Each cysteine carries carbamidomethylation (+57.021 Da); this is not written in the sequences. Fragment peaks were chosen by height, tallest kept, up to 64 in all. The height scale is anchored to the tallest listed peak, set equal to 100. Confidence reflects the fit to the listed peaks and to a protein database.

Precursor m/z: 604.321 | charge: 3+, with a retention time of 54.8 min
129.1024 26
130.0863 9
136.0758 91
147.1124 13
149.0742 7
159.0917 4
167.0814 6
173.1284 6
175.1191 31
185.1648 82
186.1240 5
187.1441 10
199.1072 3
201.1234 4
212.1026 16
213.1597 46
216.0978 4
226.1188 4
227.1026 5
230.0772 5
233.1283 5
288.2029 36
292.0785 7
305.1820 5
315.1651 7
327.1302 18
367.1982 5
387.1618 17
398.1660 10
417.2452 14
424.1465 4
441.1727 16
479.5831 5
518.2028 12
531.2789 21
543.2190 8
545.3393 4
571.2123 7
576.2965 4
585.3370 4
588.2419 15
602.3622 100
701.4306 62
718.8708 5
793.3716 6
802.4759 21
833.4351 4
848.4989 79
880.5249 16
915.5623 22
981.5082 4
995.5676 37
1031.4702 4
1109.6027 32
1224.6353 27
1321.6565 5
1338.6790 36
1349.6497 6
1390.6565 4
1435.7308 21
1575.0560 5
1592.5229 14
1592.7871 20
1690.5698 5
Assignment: VLYPNDNFFVGKELR
Estimated confidence: 99%
Formula: C85H127N21O23
Calculated monoisotopic mass: 1809.9414 Da
Intensity explained: 69%
Bonds covered: 13 of 14
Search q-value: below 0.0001
Protein: Alpha-1,4 glucan phosphorylase (A0A3Q0KNL7)
Protein positions: 277-291
Species: Schistosoma mansoni
Measured neutral mass: 1809.941 Da
Stretches of unproven order: V1-L2
Identified fragments:
175.1191 y1
288.2029 y2
417.2452 y3
545.3393 y4
602.3622 y5
701.4306 y6
848.4989 y7
995.5676 y8
1109.6027 y9
1224.6353 y10
1338.6790 y11
1435.7308 y12
213.1597 b2
585.3370 y5-NH3
1321.6565 y11-NH3
185.1648 a2
186.1240 GK internal
212.1026 PN internal
230.0772 ND internal
315.1651 GKE internal
327.1302 PND internal
441.1727 PNDN internal
588.2419 PNDNF internal
136.0758 imm Y

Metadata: Sample source (organism): Schistosoma mansoni. Sample details: material: esophageal fragment; time: adult, 45 days after mouse infection. Proteins were proteolysed with trypsin.